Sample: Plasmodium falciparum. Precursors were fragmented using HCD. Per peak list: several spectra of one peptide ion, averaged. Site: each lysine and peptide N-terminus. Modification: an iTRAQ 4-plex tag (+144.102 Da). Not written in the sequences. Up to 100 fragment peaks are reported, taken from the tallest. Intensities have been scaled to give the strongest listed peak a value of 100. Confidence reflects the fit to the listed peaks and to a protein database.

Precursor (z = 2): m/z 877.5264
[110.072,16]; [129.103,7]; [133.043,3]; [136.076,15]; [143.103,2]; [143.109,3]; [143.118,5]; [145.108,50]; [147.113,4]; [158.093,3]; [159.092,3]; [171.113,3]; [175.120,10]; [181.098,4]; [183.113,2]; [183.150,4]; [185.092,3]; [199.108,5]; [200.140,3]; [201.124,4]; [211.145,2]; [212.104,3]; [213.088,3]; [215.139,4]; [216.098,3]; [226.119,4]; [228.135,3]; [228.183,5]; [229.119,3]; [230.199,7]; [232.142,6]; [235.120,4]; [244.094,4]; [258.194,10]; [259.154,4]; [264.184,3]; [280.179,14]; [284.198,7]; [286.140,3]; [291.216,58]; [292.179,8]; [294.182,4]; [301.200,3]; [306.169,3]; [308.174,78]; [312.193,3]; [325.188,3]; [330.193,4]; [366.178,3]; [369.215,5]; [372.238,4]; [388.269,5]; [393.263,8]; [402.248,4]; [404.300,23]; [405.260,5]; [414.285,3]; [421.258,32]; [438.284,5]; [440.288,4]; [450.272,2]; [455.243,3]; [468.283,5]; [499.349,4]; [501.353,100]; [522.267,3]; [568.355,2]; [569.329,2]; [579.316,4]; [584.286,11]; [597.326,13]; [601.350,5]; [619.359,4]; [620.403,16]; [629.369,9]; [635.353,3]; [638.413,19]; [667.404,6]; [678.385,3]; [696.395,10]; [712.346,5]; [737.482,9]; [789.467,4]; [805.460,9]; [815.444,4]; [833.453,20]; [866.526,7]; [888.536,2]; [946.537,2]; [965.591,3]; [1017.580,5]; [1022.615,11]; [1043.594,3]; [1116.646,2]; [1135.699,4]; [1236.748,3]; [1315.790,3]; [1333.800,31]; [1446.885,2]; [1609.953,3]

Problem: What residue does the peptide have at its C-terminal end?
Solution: K = lysine.

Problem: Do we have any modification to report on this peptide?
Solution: No, there is none to report.

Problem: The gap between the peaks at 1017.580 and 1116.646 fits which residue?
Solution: It works out to 99.066, which fits valine (V) (residue mass 99.068).

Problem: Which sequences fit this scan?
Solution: YIPTLGVEVHPLK (99%)

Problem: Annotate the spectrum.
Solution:
* 501.353 = y3+
* 308.174 = b1+
* 291.216 = y1+
* 145.108 = whole tag
* 421.258 = b2+
* 1333.800 = y11+
* 404.300 = y2+
* 638.413 = y4+
* 110.072 = imm. H
* 620.403 = y4-H2O+
* 136.076 = imm. Y
* 280.179 = a1+
* 597.326 = int(PTLGVE)
* 1022.615 = y8+
* 737.482 = y5+
* 393.263 = a2+
* 866.526 = y6+
* 667.404 = y11++
* 601.350 = b4-H2O+
* 143.118 = int(LG-CO)
* 468.283 = int(PTLGV)
* 1017.580 = b8+
* 199.108 = int(PT)
* 369.215 = int(PTLG)
* 619.359 = b4+
* 789.467 = b6+
* 235.120 = int(HP)
* 201.124 = int(VE-CO)
* 294.182 = int(IPT-H2O)
* 215.139 = int(TL)
* 181.098 = int(PT-H2O)
* 1135.699 = y9+
* 183.150 = int(IP-CO)
* 312.193 = int(IPT)
* 1236.748 = y10+
* 286.140 = int(GVE)
* 171.113 = int(LG)
* 229.119 = int(VE)
* 1315.790 = y11-H2O+
* 366.178 = int(EVH)
* 965.591 = y7+
* 1116.646 = b9+
* 888.536 = b7+
* 568.355 = y9++
* 211.145 = int(IP)
* 1446.885 = y12+

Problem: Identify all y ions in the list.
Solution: y1, y2, y3, y4, y5, y6, y7, y8, y9, y10, y11 and y12.